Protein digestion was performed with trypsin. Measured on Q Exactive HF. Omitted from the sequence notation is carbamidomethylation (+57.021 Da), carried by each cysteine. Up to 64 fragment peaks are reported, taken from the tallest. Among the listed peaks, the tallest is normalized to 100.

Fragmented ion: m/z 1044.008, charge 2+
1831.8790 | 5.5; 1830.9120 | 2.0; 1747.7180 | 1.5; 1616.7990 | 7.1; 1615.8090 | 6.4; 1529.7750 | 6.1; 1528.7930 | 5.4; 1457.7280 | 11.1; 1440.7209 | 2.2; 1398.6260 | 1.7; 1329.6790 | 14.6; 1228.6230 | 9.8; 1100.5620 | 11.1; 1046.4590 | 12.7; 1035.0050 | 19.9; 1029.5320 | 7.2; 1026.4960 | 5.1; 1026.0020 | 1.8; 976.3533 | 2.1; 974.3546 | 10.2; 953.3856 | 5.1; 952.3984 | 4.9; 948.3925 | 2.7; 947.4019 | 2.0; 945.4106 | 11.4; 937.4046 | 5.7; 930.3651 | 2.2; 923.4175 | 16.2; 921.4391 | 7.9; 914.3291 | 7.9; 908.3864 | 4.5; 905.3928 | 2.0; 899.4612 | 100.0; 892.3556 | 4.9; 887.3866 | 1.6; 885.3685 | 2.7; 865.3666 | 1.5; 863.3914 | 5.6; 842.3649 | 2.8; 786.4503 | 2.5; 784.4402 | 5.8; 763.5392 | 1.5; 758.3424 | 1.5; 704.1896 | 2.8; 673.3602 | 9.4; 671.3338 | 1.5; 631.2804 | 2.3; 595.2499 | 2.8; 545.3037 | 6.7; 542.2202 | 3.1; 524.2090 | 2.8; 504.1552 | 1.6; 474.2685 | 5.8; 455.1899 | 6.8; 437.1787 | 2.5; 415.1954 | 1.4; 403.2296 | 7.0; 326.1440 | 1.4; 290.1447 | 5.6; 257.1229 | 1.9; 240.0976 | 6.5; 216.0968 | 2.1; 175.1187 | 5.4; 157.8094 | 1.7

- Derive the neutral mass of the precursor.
  A neutral mass of 2086.001 Da follows from (m/z − 1.00728) × 2.

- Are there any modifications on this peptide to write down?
  Nope.

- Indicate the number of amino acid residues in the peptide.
  19 residues long.

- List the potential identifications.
  QQSQSAQTQAENLQAALDR
Chance of being right: 99%

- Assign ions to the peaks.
  175.12 y1, 240.10 b2-17, 257.12 b2, 290.14 y2, 326.14 b3-18, 403.23 y3, 415.20 internal QSAQ, 455.19 b4-17, 474.27 y4, 542.22 b5-17, 545.30 y5, 673.36 y6, 758.34 b7, 786.45 y7, 842.36 b8-17, 1029.53 y9, 1035.01 prec-18^2, 1100.56 y10, 1228.62 y11, 1329.68 y12, 1440.72 y13-17, 1457.73 y13, 1528.79 y14, 1615.81 y15, 1616.80 y15 13C, 1830.91 y17

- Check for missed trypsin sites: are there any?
  No missed sites.

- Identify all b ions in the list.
  b2 and b7.